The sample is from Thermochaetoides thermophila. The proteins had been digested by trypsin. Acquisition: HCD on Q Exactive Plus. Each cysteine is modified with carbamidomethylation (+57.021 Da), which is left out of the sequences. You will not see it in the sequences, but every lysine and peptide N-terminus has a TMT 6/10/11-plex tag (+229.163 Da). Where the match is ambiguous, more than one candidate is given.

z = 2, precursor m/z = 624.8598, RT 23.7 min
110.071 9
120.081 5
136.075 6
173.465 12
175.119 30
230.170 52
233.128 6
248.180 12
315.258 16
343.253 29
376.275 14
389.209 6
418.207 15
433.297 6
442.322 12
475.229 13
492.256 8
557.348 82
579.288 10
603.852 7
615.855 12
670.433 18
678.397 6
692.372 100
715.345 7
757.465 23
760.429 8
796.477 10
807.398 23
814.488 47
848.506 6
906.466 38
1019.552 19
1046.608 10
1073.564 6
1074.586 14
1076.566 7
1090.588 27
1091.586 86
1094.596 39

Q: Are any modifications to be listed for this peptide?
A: None to report.

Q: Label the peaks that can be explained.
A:
y6 692.372
b3 557.348
cleaved tag 230.170
b6 814.488
y8 906.466
y1 175.119
b1 343.253
b5 757.465
y7 807.398
b4 670.433
a1 315.258
y3-NH3 418.207
y4-NH3 475.229
prec-H2O^2 615.855
b2 442.322
y5 579.288
b6-H2O 796.477
y4 492.256
Y immonium 136.075

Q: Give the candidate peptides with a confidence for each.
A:
1) LVDLSGPYR | confident, 99%

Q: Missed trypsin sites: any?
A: None present.

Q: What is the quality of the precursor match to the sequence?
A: The calculated m/z is 624.8611, so the error is -2.1 ppm.

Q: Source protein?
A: TUG ubiquitin-like domain-containing protein (CTHT_0054180, G0SBN2, Chaetomium thermophilum), residues 51 to 59.